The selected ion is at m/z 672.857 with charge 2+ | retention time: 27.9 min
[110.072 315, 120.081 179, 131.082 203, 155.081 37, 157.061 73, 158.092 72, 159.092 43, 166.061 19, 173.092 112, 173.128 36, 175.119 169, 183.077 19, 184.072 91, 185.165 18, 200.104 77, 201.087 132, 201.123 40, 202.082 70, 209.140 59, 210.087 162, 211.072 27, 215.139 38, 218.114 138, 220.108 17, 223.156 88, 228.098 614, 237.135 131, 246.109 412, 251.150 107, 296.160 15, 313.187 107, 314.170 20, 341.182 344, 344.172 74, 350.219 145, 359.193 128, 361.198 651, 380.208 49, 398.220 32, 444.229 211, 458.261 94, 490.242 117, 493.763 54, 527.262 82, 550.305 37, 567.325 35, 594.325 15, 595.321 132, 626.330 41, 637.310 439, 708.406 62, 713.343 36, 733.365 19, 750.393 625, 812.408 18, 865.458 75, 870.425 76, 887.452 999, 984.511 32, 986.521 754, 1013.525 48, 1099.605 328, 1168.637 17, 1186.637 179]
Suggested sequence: (+57.02)-TSIVHLFEWR
Probability correct: 0.90
Calculated mass: 1343.6986 Da
Cleavages seen: 9 of 9
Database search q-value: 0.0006
Order taken from the database: none
Fragment ions: [(175.119, "y1"), (361.198, "y2"), (490.242, "y3"), (637.310, "y4"), (750.393, "y5"), (887.452, "y6"), (444.229, "y6(2+)"), (986.521, "y7"), (493.763, "y7(2+)"), (1099.605, "y8"), (550.305, "y8(2+)"), (1186.637, "y9"), (246.109, "b2"), (359.193, "b3"), (458.261, "b4"), (595.321, "b5"), (708.406, "b6"), (984.511, "b8"), (158.092, "y1-NH3"), (344.172, "y2-NH3"), (733.365, "y5-NH3"), (870.425, "y6-NH3"), (1168.637, "y9-H2O"), (228.098, "b2-H2O"), (341.182, "b3-H2O"), (131.082, "a1"), (218.114, "a2"), (567.325, "a5"), (173.128, "internal SI-CO"), (201.123, "internal SI"), (209.140, "internal VH-CO"), (223.156, "internal HL-CO"), (237.135, "internal VH"), (251.150, "internal HL"), (350.219, "internal IVH"), (398.220, "internal HLF"), (527.262, "internal HLFE"), (110.072, "imm H"), (120.081, "imm F"), (159.092, "imm W")]

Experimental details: The sample comes from Homo sapiens. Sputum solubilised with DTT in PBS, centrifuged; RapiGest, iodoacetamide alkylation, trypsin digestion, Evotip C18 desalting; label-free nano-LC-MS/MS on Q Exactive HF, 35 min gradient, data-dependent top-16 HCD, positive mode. Sample conditions: material: sputum. Protease for the digest: trypsin. Instrument of acquisition: Q Exactive HF.